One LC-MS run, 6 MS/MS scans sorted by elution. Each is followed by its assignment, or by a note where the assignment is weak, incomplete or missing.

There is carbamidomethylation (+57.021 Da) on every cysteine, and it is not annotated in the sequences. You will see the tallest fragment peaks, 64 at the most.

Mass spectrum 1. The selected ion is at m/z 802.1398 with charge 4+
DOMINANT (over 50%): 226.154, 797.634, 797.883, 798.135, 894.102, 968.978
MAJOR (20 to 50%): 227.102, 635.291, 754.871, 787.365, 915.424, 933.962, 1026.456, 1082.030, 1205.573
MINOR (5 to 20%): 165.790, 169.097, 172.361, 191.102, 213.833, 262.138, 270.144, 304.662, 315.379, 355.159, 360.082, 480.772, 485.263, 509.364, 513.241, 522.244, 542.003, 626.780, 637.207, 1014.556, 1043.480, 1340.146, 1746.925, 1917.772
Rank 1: GDEPKPATPIASERVDTTAPEQQSTDRHTA (weak, 60%)
Measured neutral mass: 3204.530 Da
Marked peaks: 169.097 [int(PA)], 191.102 [y2], 226.154 [int(PK)], 227.102 [int(EP)], 270.144 [int(PAT)], 355.159 [int(PEQ)], 513.241 [y9-18(2+)], 522.244 [y9(2+)], 626.780 [y11-17(2+)], 635.291 [y11(2+)], 787.365 [y7], 797.634 [prec-18(4+)], 797.883 [prec-17(4+)], 798.135 [prec-17(4+)+i], 915.424 [y8], 968.978 [b19(2+)], 1026.456 [y9-17], 1043.480 [y9], 1082.030 [b21(2+)], 1205.573 [y22(2+)], 1340.146 [y25(2+)]

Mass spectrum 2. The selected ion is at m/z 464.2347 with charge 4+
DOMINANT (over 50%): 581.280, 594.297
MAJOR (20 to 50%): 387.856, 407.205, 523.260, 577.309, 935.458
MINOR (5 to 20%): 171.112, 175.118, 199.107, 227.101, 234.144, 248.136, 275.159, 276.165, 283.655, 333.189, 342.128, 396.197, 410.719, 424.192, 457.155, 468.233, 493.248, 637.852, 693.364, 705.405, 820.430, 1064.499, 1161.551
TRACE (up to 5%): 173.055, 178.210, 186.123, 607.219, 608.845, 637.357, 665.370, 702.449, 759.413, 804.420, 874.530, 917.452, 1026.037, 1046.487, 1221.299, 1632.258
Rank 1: TGGHAVAVPEDDKGLMTR (very strong, 99%)
Backbone bonds with an ion: 12 of 17
Measured neutral mass: 1852.910 Da
Marked peaks: 171.112 [int(AV)], 175.118 [y1], 186.123 [int(KG)], 199.107 [int(PE-28)], 227.101 [int(PE)], 276.165 [y2], 342.128 [int(PED)], 387.856 [y10(3+)], 396.197 [a5], 407.205 [y3], 410.719 [y7(2+)], 424.192 [b5], 457.155 [int(PEDD)], 468.233 [y8(2+)], 523.260 [b6], 577.309 [y5], 581.280 [y10(2+)], 594.297 [b7], 665.370 [a8], 693.364 [b8], 705.405 [y6], 820.430 [y7], 917.452 [y8-18], 935.458 [y8], 1046.487 [y9-18], 1064.499 [y9], 1161.551 [y10]

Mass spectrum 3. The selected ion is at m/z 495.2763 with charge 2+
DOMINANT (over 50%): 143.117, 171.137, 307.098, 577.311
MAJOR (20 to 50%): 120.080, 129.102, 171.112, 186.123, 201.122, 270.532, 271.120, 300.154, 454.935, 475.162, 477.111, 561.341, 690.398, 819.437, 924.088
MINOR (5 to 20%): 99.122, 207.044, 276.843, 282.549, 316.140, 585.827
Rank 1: GIELGTLMR (strong, 90%)
Backbone bonds with an ion: 3 of 8
Measured neutral mass: 988.538 Da
Marked peaks: 143.117 [a2], 171.112 [b2], 300.154 [b3], 577.311 [y5], 690.398 [y6], 819.437 [y7]

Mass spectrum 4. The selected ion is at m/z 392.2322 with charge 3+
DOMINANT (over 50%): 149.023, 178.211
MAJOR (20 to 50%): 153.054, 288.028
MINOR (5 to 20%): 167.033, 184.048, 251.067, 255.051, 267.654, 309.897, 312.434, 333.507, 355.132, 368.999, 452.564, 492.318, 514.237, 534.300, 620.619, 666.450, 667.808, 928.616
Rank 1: VVDLLTPYVR (weak, 60%)
Measured neutral mass: 1173.675 Da
Marked peaks: 267.654 [y4(2+)], 534.300 [y4]

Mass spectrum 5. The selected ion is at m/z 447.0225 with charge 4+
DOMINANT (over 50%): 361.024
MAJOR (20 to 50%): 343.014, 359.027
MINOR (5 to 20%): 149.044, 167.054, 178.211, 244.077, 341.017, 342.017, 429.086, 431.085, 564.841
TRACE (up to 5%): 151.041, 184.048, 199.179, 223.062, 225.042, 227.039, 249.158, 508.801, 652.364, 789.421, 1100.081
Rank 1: YIGLPLLLLHDKVYK (weak, 60%)
Measured neutral mass: 1784.061 Da
Marked peaks: 249.158 [a2], 564.841 [y9(2+)], 652.364 [y5], 789.421 [y6]

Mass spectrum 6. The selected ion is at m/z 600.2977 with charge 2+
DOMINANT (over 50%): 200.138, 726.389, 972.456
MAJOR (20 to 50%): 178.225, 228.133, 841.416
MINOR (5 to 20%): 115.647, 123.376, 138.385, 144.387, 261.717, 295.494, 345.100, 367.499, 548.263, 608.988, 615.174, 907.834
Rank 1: NLMDGLSFFR (strong, 90%)
Backbone bonds with an ion: 3 of 9
Measured neutral mass: 1198.581 Da
Marked peaks: 200.138 [a2], 228.133 [b2], 726.389 [y6], 841.416 [y7], 972.456 [y8]

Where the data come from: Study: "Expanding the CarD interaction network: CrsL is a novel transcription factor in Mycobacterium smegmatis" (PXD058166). organism=Mycolicibacterium smegmatis. Protease for the digest: trypsin. Setup: Orbitrap Fusion Lumos, HCD.